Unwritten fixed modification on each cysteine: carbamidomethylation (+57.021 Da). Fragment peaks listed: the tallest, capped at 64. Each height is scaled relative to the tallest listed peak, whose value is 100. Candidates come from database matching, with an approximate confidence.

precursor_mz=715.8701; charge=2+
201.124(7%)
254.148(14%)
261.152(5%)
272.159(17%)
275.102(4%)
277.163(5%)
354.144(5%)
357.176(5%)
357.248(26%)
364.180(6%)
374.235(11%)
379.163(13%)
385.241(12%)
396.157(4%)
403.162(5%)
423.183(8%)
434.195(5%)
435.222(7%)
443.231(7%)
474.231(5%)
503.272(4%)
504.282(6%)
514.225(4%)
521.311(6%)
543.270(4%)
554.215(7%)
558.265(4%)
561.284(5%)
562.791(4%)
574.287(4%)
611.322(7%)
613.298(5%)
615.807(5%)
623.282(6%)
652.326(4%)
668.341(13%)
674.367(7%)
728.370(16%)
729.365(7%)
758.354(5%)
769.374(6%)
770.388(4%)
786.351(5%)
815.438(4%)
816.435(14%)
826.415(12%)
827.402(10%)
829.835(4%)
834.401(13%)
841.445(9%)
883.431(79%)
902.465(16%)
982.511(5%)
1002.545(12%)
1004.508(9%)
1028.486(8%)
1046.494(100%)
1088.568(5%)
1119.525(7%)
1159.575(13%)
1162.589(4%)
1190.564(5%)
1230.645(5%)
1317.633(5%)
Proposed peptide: LSAIYGGTYMLNK
Match probability: 0.99
PTMs: none
Elemental formula: C65H103N15O19S
Theoretical neutral mass: 1429.7275 Da
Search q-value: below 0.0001
Measured neutral mass: 1429.726 Da
Annotated peaks: 261.15 [y2] | 374.24 [y3] | 668.34 [y5] | 769.37 [y6] | 826.42 [y7] | 883.43 [y8] | 1046.49 [y9] | 1159.58 [y10] | 615.81 [y11++] | 1317.63 [y12] | 201.12 [b2] | 272.16 [b3] | 385.24 [b4] | 1028.49 [y9-H2O] | 254.15 [b3-H2O] | 357.25 [a4] | 396.16 [int(TYM)] | 435.22 [int(SAIY)]

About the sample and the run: The sample analysed here came from Homo sapiens. Cleavage enzyme: trypsin. Source instrument: autoflex.